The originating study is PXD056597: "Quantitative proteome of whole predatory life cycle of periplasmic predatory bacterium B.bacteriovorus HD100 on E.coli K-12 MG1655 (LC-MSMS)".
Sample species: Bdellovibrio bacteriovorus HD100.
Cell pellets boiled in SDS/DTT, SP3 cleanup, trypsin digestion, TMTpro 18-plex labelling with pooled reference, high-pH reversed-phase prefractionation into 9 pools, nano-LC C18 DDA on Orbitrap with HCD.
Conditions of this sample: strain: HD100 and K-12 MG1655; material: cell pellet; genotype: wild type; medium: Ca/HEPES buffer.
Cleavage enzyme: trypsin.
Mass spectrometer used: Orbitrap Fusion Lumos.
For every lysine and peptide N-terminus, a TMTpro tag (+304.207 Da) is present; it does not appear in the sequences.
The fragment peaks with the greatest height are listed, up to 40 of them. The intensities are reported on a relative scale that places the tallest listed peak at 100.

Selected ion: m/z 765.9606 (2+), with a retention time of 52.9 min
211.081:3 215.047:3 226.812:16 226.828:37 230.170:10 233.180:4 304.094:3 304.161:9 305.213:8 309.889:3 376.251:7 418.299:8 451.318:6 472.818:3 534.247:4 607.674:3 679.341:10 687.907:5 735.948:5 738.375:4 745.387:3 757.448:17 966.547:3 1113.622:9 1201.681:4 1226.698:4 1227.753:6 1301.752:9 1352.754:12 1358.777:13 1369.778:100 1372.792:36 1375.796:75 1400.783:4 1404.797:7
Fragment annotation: 304.161: y2, 534.247: y4, 966.547: y5, 1113.622: y6, 418.299: b1, 1227.753: b5, 757.448: prec-NH3++, 305.213: cleaved tag
Leading candidate: IFKTEER
Confidence in the match: good
Mods: only the fixed ones | Chemical formula: C57[13C]14H117N13[15N]4O19 | Error: +0.2 ppm | Share of listed intensity explained: 14% | Protein's organism: Bdellovibrio bacteriovorus | Precursor neutral mass: 1529.907 Da | Order not shown by the fragments: T4-E5, E6-R7